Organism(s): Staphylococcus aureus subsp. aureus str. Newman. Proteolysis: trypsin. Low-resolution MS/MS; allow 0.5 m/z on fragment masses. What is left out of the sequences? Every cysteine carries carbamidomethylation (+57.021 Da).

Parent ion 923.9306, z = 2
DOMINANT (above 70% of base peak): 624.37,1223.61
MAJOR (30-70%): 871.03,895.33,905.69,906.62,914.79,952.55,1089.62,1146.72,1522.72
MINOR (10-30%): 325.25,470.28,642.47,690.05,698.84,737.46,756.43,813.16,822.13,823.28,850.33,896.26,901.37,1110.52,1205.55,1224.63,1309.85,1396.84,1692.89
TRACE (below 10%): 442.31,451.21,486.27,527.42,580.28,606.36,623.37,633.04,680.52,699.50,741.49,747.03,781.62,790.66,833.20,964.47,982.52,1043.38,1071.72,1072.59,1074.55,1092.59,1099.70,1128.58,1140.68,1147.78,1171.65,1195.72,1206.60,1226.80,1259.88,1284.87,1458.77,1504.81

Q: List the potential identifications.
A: FGMDSYGHSQLPSDGLK(+8)
Match confidence: 99%
Alternative assignments: none close

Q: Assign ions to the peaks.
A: 325.25 is y_3, 451.21 is b_4, 527.42 is y_5, 606.36 is y_6-18, 624.37 is y_6, 690.05 is y_13-18^2, 698.84 is y_13^2, 737.46 is y_7, 756.43 is y_14^2, 790.66 is b_15^2, 813.16 is y_15-18^2, 822.13 is y_15^2, 850.33 is y_16^2, 895.33 is b_8, 896.26 is b_8 13C, 914.79 is precursor-18^2, 952.55 is y_9, 964.47 is b_9-18, 982.52 is b_9, 1071.72 is y_10-18, 1089.62 is y_10, 1092.59 is b_10-18, 1110.52 is b_10, 1128.58 is y_11-18, 1146.72 is y_11, 1147.78 is y_11 13C, 1205.55 is b_11-18, 1206.60 is b_11-18 13C, 1223.61 is b_11, 1224.63 is b_11 13C, 1309.85 is y_12, 1396.84 is y_13, 1504.81 is b_14-18, 1522.72 is b_14, 1692.89 is b_16

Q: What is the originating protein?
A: Sigma factor sigB regulation protein (rsbU, A0A0H3KE27), residues 169 to 185.

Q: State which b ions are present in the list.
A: b4, b8, b9, b10, b11, b14, b15 and b16.

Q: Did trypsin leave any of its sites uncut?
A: Count: 0.

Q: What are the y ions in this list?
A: y3, y5, y6, y7, y9, y10, y11, y12, y13, y14, y15 and y16.